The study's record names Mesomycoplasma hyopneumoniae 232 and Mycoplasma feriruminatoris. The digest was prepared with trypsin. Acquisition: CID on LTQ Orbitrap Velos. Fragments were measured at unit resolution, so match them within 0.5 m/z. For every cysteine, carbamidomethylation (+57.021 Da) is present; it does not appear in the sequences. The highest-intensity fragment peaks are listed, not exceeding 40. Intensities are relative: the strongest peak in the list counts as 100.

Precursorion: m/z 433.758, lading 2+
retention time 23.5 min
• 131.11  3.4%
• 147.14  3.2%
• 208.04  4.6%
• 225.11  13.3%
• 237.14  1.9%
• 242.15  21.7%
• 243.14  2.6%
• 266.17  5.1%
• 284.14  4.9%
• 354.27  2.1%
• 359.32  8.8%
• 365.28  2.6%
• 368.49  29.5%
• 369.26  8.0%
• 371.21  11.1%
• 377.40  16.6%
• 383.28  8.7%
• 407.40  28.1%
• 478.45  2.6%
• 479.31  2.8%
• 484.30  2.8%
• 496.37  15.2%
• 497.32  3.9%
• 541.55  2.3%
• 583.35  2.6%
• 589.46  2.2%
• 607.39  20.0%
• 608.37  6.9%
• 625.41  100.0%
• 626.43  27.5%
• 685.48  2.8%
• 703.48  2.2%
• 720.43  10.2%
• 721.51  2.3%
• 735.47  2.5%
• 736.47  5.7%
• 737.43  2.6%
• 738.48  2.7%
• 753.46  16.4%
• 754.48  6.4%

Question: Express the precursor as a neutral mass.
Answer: Neutral mass = 2 × (m/z − 1.00728) = 865.501 Da.

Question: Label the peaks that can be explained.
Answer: 147.14 y1 +K; 284.14 y2 +H; 383.28 y3 +V; 496.37 y4 +I; 625.41 y5 +E; 753.46 y6 +Q; 377.40 y6^2; 242.15 b2 +IQ; 371.21 b3 +E; 484.30 b4 +I; 583.35 b5 +V; 720.43 b6 +H; 266.17 y2-18; 365.28 y3-18; 479.31 y4-17; 607.39 y5-18; 735.47 y6-18; 736.47 y6-17; 225.11 b2-17; 354.27 b3-17; 703.48 b6-17; 497.32 y4 isotope; 626.43 y5 isotope; 721.51 b6 isotope; 737.43 y6-17 isotope; 754.48 y6 isotope

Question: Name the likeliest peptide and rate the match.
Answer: IQEIVHK - 0.99

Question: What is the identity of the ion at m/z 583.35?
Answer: m/z 583.35 is b5: the first 5 residues (IQEIV), charge 1+.

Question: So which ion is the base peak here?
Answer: The ion at m/z 625.41 is y5, corresponding to the last 5 residues (EIVHK), charge 1+.